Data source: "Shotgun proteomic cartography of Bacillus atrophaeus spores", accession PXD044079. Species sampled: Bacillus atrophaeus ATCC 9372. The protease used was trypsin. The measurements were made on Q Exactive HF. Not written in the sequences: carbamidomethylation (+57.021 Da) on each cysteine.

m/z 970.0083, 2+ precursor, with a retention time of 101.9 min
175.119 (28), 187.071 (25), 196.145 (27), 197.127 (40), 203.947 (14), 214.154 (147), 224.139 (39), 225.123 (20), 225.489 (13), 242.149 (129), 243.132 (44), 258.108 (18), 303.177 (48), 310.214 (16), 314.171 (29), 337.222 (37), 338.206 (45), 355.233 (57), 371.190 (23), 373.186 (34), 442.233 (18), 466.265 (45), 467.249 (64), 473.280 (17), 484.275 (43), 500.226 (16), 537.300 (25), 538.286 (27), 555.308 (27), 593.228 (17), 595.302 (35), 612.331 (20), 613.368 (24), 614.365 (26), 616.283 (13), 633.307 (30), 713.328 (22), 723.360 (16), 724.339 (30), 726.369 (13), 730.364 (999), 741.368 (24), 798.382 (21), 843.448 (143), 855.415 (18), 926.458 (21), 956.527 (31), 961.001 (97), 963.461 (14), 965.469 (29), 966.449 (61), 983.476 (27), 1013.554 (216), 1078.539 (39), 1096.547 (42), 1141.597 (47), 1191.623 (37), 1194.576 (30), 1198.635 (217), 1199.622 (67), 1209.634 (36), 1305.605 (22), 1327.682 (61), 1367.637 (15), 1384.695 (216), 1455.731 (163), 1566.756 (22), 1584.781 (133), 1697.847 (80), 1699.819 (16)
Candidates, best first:
  QIIEAGEGQGLIPCGLGAR (near certain)
Chemical formula: C82H139N25O27S | Calculated monoisotopic mass: 1937.9993 Da | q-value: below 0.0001
Peak annotations:
| m/z | ion |
|---|---|
| 175.119 | y1 |
| 187.071 | GE internal |
| 214.154 | a2 |
| 224.139 | b2-H2O |
| 225.123 | b2-NH3 |
| 242.149 | b2 |
| 243.132 | IE internal |
| 258.108 | EAG internal |
| 303.177 | y3 |
| 314.171 | IEA internal |
| 337.222 | b3-H2O |
| 338.206 | b3-NH3 |
| 355.233 | b3 |
| 371.190 | IEAG internal |
| 466.265 | b4-H2O |
| 467.249 | b4-NH3 |
| 473.280 | y5 |
| 484.275 | b4 |
| 537.300 | b5-H2O |
| 538.286 | b5-NH3 |
| 555.308 | b5 |
| 595.302 | b6-NH3 |
| 612.331 | b6 |
| 616.283 | y6-NH3 |
| 633.307 | y6 |
| 713.328 | y7-NH3 |
| 723.360 | b7-H2O |
| 724.339 | b7-NH3 |
| 730.364 | y7 |
| 741.368 | b7 |
| 843.448 | y8 |
| 926.458 | b9 |
| 956.527 | y9 |
| 961.001 | prec-H2O++ |
| 965.469 | b10-H2O |
| 966.449 | b10-NH3 |
| 983.476 | b10 |
| 1013.554 | y10 |
| 1078.539 | b11-H2O |
| 1096.547 | b11 |
| 1141.597 | y11 |
| 1191.623 | b12-H2O |
| 1198.635 | y12 |
| 1209.634 | b12 |
| 1327.682 | y13 |
| 1384.695 | y14 |
| 1455.731 | y15 |
| 1566.756 | y16-H2O |
| 1584.781 | y16 |
| 1697.847 | y17 |